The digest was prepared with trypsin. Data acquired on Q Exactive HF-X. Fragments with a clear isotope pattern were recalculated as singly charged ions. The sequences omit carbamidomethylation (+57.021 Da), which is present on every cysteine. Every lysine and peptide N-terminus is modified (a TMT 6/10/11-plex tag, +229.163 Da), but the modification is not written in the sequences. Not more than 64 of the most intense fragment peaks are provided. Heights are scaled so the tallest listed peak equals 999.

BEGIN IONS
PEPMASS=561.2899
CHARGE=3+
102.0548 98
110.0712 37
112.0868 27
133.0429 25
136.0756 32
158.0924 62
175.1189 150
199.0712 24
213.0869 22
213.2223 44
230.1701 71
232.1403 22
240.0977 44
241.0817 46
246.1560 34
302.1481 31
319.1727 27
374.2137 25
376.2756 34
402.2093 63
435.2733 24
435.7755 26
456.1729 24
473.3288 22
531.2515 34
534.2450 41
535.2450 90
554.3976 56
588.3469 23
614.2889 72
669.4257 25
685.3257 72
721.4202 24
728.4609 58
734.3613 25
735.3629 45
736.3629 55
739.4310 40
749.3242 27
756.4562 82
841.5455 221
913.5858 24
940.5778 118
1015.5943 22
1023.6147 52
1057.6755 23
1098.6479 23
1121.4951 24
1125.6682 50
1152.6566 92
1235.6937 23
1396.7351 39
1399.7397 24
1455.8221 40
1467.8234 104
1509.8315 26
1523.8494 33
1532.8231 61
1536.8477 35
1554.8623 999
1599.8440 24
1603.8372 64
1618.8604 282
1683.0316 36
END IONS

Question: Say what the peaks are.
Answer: {"y1 +R": 175.1189, "y2 +G": 232.1403, "y3 +S": 319.1727, "b4": 669.4257, "b5 +S": 756.4562, "b6++ +I": 435.2733, "b7 +A": 940.5778, "y1-NH3": 158.0924, "y3-NH3": 302.1481, "y4-CH4SO": 402.2093, "y5-CH4SO": 531.2515, "y7-CH4SO": 749.3242, "b5-NH3": 739.4310, "b8-CH4SO": 1023.6147, "b9-CH4SO": 1152.6566, "a3": 554.3976, "a5": 728.4609, "imm(E)": 102.0548, "imm(R-NH3)": 112.0868, "cleaved tag": 230.1701, "b6++ 13C": 435.7755}

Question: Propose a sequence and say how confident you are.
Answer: RPVSSIAM[Oxidation]EM[Oxidation]SGR (0.99)